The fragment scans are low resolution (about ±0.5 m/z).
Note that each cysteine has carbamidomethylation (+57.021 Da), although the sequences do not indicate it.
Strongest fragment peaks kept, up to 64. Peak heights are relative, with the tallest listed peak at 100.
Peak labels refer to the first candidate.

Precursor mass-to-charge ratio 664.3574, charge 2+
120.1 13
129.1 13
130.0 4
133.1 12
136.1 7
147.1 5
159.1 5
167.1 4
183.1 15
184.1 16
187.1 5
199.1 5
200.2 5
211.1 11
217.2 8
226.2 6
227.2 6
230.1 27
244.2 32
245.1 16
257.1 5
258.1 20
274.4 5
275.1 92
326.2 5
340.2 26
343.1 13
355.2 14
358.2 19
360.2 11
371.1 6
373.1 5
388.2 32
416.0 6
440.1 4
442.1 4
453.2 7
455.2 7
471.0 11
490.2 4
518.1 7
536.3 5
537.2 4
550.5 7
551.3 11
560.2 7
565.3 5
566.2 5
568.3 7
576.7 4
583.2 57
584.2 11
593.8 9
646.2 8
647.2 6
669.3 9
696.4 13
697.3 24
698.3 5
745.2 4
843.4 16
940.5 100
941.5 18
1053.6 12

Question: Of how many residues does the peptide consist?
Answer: 11 amino acid residues.

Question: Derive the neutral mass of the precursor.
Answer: That works out to 1326.700 Da: (m/z − 1.00728) × 2.

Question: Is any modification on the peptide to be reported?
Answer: None.

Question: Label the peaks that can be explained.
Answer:
147.1: y1 +K
244.2: y2 +P
373.1: y3 +E
583.2: y5 +PI
696.4: y6 +L
843.4: y7 +F
940.5: y8 +P
471.0: y8++
1053.6: y9 +L
275.1: b2 +CN
388.2: b3 +L
129.1: y1-H2O
226.2: y2-H2O
355.2: y3-H2O
565.3: y5-H2O
257.1: b2-H2O
258.1: b2-NH3
371.1: b3-NH3
133.1: a1
360.2: a3
120.1: immonium F
584.2: y5 13C
941.5: y8 13C

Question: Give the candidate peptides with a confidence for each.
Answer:
#1 CNLPFLPIEPK [almost certain]

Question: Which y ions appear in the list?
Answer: y1, y2, y3, y5, y6, y7, y8 and y9.

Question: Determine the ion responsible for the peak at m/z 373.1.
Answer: The peak at m/z 373.1 is y3: the last 3 residues (EPK), charge 1+.

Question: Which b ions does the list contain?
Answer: b2 and b3.